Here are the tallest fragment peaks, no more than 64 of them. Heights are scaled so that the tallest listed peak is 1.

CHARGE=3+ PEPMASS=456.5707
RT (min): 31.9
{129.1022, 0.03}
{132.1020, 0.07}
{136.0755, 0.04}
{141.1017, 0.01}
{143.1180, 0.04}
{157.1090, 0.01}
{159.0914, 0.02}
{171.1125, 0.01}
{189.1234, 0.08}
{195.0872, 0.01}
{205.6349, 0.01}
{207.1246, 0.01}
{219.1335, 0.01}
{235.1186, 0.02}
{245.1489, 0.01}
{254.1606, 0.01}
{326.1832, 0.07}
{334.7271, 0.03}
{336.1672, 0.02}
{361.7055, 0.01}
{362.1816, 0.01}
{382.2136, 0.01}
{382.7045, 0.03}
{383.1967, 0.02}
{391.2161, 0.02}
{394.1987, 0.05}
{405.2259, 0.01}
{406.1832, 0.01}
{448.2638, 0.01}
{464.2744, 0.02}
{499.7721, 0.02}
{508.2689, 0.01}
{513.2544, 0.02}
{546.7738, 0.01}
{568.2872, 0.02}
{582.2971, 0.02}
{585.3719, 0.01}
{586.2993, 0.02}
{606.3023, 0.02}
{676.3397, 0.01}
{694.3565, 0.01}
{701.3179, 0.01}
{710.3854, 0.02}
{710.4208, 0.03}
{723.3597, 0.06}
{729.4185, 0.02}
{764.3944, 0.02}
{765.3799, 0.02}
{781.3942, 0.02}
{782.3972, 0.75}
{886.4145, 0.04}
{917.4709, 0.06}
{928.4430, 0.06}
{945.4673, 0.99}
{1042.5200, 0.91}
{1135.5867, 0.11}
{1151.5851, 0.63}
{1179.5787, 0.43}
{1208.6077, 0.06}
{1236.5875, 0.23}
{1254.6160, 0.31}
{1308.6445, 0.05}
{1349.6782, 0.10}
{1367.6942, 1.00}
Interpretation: RPRAWDYPHGL, 99%
Modified residues: none | Chemical formula: C63H90N20O15 | Theoretical neutral mass: 1366.6895 Da | Precursor error: +0.6 ppm | Share of listed intensity explained: 83% | Backbone bonds with an ion: 9 of 10 | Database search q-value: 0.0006 | Species: Homo sapiens | Residues the ladder does not order: A4-W5
Identified fragments:
- y1, 132.10
- y2, 189.12
- y3, 326.18
- y5, 586.30
- y6, 701.32
- y10(2+), 606.30
- b2, 254.16
- b3(2+), 205.63
- b6, 782.40
- b7, 945.47
- b8, 1042.52
- b9, 1179.58
- b10, 1236.59
- y2-H2O, 171.11
- y4-H2O, 405.23
- b4-NH3, 464.27
- b6-H2O, 764.39
- b6-NH3, 765.38
- b6-H2O(2+), 382.70
- b6-NH3(2+), 383.20
- b7-NH3, 928.44
- b8-NH3(2+), 513.25
- a7, 917.47
- a9, 1151.59
- a10, 1208.61
- parent, 1367.69
- int. HG, 195.09
- int. PH-CO, 207.12
- int. PH, 235.12
- imm. Y, 136.08
- imm. W, 159.09

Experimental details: The sample was sourced from Homo sapiens. Sample preparation did not include digestion with a protease. Acquisition was done on Q Exactive.